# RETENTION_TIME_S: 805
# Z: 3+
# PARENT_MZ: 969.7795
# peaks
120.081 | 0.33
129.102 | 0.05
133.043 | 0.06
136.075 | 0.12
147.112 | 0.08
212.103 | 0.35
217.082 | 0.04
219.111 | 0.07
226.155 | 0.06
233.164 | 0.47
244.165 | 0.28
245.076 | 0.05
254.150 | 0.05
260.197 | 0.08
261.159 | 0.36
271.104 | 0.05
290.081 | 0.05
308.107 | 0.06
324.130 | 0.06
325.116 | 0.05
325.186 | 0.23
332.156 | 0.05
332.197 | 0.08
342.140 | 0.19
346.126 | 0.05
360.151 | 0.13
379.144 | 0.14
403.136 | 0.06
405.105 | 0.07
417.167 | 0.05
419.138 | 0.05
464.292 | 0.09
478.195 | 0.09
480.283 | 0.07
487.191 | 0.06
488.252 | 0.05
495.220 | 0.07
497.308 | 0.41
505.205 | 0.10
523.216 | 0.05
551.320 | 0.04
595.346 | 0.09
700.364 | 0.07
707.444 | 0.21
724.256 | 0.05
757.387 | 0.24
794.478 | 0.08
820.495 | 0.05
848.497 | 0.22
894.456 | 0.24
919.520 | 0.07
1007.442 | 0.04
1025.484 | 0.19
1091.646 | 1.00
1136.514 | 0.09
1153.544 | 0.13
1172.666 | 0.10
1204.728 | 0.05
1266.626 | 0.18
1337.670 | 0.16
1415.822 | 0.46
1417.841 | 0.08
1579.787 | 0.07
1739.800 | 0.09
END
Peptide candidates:
1) LFATDEC(cam)FAIC(cam)NQALQMHGGYGYLK, 99%
Precursor mass error: -0.8 ppm; Explained intensity: 39%; Precursor neutral mass: 2906.317 Da; Stretches of unproven order: L1-F2, T4-I10, N12-Q13, G20-Y21, G22-Y23
Fragment matches:
immonium F: 120.081
y1-H2O: 129.102
immonium C(cam): 133.043
immonium Y: 136.075
y1: 147.112
a2: 233.164
y2: 260.197
b2: 261.159
b3: 332.197
int(TDE): 346.126
int(C(cam)FA): 379.144
int(C(cam)NQ): 403.136
int(DEC(cam)): 405.105
y4: 480.283
y6: 700.364
y7: 757.387
y8: 894.456
y9: 1025.484
y10-NH3: 1136.514
y10: 1153.544
y11: 1266.626
y12: 1337.670
y14: 1579.787
y15: 1739.800

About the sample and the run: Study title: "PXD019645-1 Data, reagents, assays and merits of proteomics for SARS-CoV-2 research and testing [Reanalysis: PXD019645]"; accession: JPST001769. Digest: trypsin. Acquisition instrument: Orbitrap Fusion Lumos.